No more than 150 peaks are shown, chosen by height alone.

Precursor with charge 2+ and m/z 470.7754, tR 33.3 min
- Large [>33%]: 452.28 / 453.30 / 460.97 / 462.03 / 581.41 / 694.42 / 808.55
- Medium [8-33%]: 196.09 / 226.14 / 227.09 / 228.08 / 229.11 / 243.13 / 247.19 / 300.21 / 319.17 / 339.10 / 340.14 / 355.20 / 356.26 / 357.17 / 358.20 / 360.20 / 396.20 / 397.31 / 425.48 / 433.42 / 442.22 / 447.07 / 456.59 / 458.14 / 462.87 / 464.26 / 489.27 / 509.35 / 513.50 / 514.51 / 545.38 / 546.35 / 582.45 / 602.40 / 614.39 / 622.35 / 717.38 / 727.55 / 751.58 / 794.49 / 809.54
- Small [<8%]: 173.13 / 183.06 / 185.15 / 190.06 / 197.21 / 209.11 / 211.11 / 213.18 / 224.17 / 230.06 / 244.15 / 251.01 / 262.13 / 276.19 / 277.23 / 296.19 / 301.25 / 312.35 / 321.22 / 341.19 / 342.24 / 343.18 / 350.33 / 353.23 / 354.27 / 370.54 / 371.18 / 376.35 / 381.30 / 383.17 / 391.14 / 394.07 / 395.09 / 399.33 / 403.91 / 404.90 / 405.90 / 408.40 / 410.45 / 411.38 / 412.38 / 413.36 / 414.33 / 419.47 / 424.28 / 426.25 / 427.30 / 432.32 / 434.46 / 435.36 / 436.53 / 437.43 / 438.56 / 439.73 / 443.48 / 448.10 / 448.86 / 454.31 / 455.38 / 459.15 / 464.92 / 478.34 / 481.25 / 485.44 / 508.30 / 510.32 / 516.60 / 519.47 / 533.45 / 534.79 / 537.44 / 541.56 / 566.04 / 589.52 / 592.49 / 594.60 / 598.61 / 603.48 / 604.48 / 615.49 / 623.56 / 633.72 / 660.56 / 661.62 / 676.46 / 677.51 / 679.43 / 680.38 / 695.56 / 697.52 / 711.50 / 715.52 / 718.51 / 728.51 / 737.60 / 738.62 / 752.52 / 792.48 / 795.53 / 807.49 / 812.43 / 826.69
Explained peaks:
y2 +GN 190.06
y3 +G 247.19
y4 +L 360.20
y5 +E 489.27
y6 +L 602.40
y8 +PL 812.43
b2 +KP 226.14
b4 +LL 452.28
b5 +E 581.41
b6 +L 694.42
b7 +G 751.58
b8 +G 808.55
y8-H2O 794.49
b2-NH3 209.11
b3-H2O 321.22
b6-H2O 676.46
precursor-H2O^2 462.03
b4+i 453.30
b5+i 582.45
y6+i 603.48
b6+i 695.56
b7+i 752.52
b8+i 809.54
Top candidate: KPLLELGGN, 0.99
Calculated monoisotopic mass: 939.5389 Da
Error: -2.9 ppm
Bonds covered: 8 of 8
Protein match: Benzaldehyde dehydrogenase YfmT (yfmT, O06478)
Protein positions: 249-257
Species: Bacillus subtilis
Cleavage: one end was not made by the enzyme
Order not fixed by the main ion series: none

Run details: Material from Bacillus subtilis subsp. subtilis str. 168 was analysed. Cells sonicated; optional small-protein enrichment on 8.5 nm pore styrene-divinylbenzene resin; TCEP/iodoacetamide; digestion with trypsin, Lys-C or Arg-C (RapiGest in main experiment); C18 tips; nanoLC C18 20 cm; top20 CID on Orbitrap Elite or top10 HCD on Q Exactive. Peptides were produced with trypsin as the protease. Note that fragmentation was by CID. Fragments were measured at unit resolution, so match them within 0.5 m/z.